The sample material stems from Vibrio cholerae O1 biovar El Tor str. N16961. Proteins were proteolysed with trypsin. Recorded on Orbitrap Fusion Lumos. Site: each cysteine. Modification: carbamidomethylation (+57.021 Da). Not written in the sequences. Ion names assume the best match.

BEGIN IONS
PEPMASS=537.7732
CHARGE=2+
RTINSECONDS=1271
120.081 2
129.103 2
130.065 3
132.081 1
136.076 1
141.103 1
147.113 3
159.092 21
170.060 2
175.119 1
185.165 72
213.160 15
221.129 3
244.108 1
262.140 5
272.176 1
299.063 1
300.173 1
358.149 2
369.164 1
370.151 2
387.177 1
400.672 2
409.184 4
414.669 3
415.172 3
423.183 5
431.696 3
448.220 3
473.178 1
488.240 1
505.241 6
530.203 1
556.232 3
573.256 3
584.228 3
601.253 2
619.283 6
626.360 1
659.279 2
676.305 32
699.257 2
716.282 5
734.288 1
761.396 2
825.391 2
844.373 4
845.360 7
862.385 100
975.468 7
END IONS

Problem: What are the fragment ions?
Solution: 129.103: y1-H2O+, 147.113: y1+, 159.092: W immonium, 185.165: a2+, 213.160: b2+, 244.108: int. WG, 262.140: y2+, 272.176: int. IW-CO, 300.173: int. IW, 358.149: int. WGN, 415.172: int. WGNG, 423.183: y7-NH3++, 431.696: y7++, 448.220: y3+, 473.178: int. NGWD, 488.240: y8++, 505.241: y4+, 619.283: y5+, 659.279: y6-NH3+, 676.305: y6+, 844.373: y7-H2O+, 845.360: y7-NH3+, 862.385: y7+, 975.468: y8+

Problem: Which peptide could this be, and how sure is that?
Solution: VIWGNGWDK
Chance of being right: 99%
Alternatives: nothing close

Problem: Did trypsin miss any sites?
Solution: No, none.

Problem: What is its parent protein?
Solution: Pyruvate dehydrogenase E1 component (VC_2414, Q9KPF4), residues 291 to 299.

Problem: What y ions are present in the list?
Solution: y1, y2, y3, y4, y5, y6, y7 and y8.

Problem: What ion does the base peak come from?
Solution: Ion y7+ is the peak at m/z 862.385: the last 7 residues (WGNGWDK), charge 1+.